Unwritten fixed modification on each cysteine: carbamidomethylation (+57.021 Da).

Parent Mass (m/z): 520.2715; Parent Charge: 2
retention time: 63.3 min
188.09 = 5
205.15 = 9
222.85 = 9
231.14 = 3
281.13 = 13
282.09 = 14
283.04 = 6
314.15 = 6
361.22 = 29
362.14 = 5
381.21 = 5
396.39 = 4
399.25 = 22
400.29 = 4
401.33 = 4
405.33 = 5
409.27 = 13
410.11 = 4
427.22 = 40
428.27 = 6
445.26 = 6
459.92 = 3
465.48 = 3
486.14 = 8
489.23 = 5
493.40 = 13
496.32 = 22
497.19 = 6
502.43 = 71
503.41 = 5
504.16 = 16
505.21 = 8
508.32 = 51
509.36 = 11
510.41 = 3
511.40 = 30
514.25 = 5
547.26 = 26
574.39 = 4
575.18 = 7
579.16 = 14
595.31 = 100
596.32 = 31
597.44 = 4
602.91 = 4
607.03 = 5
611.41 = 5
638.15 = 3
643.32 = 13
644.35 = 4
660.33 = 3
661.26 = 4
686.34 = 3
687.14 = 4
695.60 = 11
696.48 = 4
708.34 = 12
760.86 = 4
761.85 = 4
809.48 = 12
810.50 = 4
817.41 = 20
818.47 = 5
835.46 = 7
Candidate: ETTLSFRW (confidence 0.99)
Formula: C48H70N12O14
Calculated mass: 1038.5134 Da
Precursor error: +14.4 ppm
Intensity explained: 49%
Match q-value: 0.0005
Observed mass: 1038.528 Da
Order not fixed by the main ion series: E1-T2
Annotation: 205.15 = y1, 231.14 = b2, 314.15 = b3-H2O, 361.22 = y2, 362.14 = y2 M+1, 427.22 = b4-H2O, 428.27 = b4-H2O M+1, 445.26 = b4, 508.32 = y3, 509.36 = y3 M+1, 511.40 = precursor-H2O^2, 514.25 = b5-H2O, 595.31 = y4, 596.32 = y4 M+1, 661.26 = b6-H2O, 708.34 = y5, 809.48 = y6, 810.50 = y6 M+1, 817.41 = b7-H2O, 835.46 = b7

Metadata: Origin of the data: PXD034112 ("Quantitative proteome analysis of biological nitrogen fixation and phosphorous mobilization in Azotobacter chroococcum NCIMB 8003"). The sample: organism: Azotobacter chroococcum; strain: NCIMB 8003; material: cells. The digestion used trypsin. Instrument: Orbitrap Fusion (fragmentation by CID). MS2 resolution: low (0.5 m/z tolerance).